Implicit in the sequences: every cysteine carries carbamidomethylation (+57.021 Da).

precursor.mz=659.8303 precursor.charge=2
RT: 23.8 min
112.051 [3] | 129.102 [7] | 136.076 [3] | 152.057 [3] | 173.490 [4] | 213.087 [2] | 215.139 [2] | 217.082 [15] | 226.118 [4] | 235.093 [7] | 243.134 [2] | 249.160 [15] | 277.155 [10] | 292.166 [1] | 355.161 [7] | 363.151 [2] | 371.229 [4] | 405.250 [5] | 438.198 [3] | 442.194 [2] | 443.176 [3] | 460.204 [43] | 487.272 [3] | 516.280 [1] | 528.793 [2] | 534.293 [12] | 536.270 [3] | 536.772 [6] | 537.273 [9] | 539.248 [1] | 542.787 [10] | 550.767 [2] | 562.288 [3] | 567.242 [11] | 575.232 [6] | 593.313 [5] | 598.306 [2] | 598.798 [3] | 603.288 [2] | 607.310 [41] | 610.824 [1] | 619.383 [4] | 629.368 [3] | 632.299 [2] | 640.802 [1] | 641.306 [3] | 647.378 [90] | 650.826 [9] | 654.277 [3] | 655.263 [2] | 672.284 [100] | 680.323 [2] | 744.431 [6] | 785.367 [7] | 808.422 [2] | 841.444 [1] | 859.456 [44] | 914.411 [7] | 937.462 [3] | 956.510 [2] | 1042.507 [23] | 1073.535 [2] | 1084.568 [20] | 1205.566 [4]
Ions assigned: 235.093: y2, 363.151: y3, 460.204: y4, 575.232: y5, 672.284: y6, 785.367: y7, 914.411: y8, 1042.507: y9, 1205.566: y10, 603.288: y10^2+, 277.155: b2, 405.250: b3, 534.293: b4, 647.378: b5, 744.431: b6, 859.456: b7, 956.510: b8, 1084.568: b9, 542.787: b9^2+, 607.310: b10^2+, 217.082: y2-H2O, 442.194: y4-H2O, 443.176: y4-NH3, 654.277: y6-H2O, 655.263: y6-NH3, 516.280: b4-H2O, 629.368: b5-H2O, 841.444: b7-H2O, 598.306: b10-H2O^2+, 598.798: b10-NH3^2+, 249.160: a2, 619.383: a5, 650.826: parent-H2O^2+, 213.087: int. PD, 215.139: int. EL-CO, 226.118: int. PQ, 243.134: int. EL, 292.166: int. YK, 355.161: int. PQE, 371.229: int. KEL, 438.198: int. PDPQ, 567.242: int. PDPQE, 136.076: Y immonium
Plausible peptides:
- LYKELPDPQES [0.99]
Modifications: none
Theoretical neutral mass: 1317.6452 Da
Error: +0.6 ppm
Source protein: Serotransferrin (TF, Q29443)
Protein positions: 153-163
Organism: Bos taurus
Observed mass: 1317.646 Da
Specificity: one end was not made by the enzyme

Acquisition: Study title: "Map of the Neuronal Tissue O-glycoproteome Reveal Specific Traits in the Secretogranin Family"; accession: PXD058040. The sample comes from Homo sapiens. Experimental condition: strain: SH-SY5Y; material: conditioned culture medium (secretome); genotype: wild type; medium: serum-free RPMI. The digesting enzyme was trypsin. MS instrument: Orbitrap Fusion | fragmentation: HCD.